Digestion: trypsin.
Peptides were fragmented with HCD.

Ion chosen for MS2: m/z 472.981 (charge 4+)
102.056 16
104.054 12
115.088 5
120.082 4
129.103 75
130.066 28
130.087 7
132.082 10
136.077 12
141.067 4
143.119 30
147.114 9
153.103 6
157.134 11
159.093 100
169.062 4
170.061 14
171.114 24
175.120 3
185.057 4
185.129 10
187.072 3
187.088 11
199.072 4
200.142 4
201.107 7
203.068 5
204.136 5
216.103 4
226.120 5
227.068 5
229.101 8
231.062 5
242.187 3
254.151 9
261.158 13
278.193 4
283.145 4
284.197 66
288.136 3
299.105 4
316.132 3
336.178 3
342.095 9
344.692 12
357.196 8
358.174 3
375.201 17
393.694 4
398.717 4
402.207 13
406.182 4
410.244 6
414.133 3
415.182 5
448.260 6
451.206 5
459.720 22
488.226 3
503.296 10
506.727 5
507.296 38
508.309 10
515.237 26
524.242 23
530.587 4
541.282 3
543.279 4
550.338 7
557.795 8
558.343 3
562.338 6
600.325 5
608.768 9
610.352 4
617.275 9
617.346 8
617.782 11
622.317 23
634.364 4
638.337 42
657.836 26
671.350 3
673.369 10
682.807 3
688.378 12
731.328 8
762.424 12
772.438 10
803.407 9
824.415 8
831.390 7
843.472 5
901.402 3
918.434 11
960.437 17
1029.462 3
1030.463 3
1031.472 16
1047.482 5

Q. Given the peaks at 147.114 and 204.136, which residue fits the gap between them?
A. The observed gap, 57.022, agrees with the residue mass of glycine (G), 57.021.

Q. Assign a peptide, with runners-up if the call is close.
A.
#1 EGIKPMWEDDANKNGGK [0.99]

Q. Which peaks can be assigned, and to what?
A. a1 102.056, immonium M 104.054, y1-18 129.103, y1-17 130.087, int GI-28 143.119, y1 147.114, immonium W 159.093, b2-18 169.062, int GI 171.114, b2 187.072, int PM-28 201.107, int DD-28 203.068, y2 204.136, int PM 229.101, int DD 231.062, int IK 242.187, b5-18^2 254.151, y3 261.158, int WE-28 288.136, int WE 316.132, y7-17^2 336.178, y7^2 344.692, int KPM 357.196, y4-17 358.174, y4 375.201, y8-17^2 393.694, y8^2 402.207, b4-18 410.244, int PMW 415.182, y9-17^2 451.206, y9^2 459.720, y5 503.296, b5-18 507.296, y10-18^2 515.237, y10^2 524.242, y14^3 530.587, int KPMW 543.279, y11-17^2 608.768, y6 617.346, b6-18 638.337, y7-17 671.350, y12^2 682.807, y7 688.378, y13^2 731.328, y8 803.407, b7-18 824.415, y9-17 901.402, y9 918.434, y10-18 1029.462, y10-18 iso1 1030.463, y10 1047.482

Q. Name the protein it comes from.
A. Eukaryotic translation initiation factor 4E type 2 (EIF4E2, O60573), residues 118 to 134.